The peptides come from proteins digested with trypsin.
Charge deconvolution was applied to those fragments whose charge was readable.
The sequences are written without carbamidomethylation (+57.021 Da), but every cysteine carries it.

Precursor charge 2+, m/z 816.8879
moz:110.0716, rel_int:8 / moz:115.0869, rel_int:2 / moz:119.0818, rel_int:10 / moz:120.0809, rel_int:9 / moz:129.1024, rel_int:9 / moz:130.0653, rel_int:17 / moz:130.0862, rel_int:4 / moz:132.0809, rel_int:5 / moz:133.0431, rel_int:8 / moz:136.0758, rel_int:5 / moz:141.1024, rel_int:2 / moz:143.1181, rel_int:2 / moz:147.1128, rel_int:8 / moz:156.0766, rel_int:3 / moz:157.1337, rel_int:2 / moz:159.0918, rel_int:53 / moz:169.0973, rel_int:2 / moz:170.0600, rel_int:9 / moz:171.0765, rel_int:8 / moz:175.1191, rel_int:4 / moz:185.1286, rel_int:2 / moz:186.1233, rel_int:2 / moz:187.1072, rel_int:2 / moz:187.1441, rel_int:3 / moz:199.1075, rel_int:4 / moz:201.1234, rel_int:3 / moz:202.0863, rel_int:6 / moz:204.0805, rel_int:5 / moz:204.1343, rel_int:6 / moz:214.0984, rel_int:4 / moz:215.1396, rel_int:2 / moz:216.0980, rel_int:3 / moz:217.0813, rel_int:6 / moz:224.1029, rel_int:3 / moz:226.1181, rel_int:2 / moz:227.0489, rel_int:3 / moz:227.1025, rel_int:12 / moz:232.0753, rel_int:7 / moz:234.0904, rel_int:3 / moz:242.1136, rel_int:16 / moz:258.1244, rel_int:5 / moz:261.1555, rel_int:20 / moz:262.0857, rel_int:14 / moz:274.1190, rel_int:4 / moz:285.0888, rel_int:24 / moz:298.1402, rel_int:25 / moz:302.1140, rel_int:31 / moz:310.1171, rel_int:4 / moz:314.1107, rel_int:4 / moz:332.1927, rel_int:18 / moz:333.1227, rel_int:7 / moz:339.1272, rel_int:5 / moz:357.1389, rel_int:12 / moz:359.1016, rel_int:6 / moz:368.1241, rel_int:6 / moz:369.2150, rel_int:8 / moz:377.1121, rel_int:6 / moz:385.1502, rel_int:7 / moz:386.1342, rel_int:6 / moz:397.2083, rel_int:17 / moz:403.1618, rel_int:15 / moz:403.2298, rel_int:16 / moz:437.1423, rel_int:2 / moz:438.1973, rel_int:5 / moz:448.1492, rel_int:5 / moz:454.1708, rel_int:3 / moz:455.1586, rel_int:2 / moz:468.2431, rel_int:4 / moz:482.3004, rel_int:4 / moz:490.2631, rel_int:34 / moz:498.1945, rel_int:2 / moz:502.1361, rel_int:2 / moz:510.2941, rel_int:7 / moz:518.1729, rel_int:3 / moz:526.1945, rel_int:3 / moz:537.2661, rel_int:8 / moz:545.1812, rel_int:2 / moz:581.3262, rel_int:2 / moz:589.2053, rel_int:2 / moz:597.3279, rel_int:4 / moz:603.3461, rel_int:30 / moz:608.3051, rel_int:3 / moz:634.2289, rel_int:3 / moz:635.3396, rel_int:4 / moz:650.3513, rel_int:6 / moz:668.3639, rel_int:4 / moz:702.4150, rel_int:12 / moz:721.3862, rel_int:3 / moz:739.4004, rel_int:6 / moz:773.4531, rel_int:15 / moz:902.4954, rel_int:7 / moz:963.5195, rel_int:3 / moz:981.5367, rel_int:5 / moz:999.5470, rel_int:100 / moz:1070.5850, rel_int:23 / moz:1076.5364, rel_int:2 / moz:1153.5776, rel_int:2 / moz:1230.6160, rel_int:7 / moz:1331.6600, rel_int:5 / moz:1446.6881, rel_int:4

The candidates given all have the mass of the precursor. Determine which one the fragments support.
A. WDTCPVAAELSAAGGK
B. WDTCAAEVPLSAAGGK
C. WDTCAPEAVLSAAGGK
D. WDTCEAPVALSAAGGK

C - WDTCAPEAVLSAAGGK.

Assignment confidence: near certain, 99%
Peak assignments:
- 129.1024: y1-H2O
- 130.0862: y1-NH3
- 133.0431: Imm-C(cam)
- 141.1024: AP-CO internal
- 147.1128: y1
- 159.0918: Imm-W
- 169.0973: AP internal
- 186.1233: y2-H2O
- 187.1072: y2-NH3
- 199.1075: PE-CO internal
- 201.1234: LS internal
- 204.0805: CA-CO internal
- 204.1343: y2
- 217.0813: DT internal
- 227.1025: PE internal
- 232.0753: CA internal
- 234.0904: TC-CO internal
- 261.1555: y3
- 262.0857: TC internal
- 274.1190: a2
- 298.1402: APE internal
- 302.1140: b2
- 332.1927: y4
- 333.1227: TCA internal
- 359.1016: DTC-H2O internal
- 377.1121: DTC internal
- 385.1502: b3-H2O
- 397.2083: PEAV internal
- 403.1618: b3
- 403.2298: y5
- 448.1492: DTCA internal
- 490.2631: y6
- 510.2941: PEAVL internal
- 545.1812: b4-H2O
- 597.3279: PEAVLS internal
- 603.3461: y7
- 634.2289: b5
- 702.4150: y8
- 773.4531: y9
- 902.4954: y10
- 981.5367: y11-H2O
- 999.5470: y11
- 1070.5850: y12
- 1230.6160: y13
- 1331.6600: y14
- 1446.6881: y15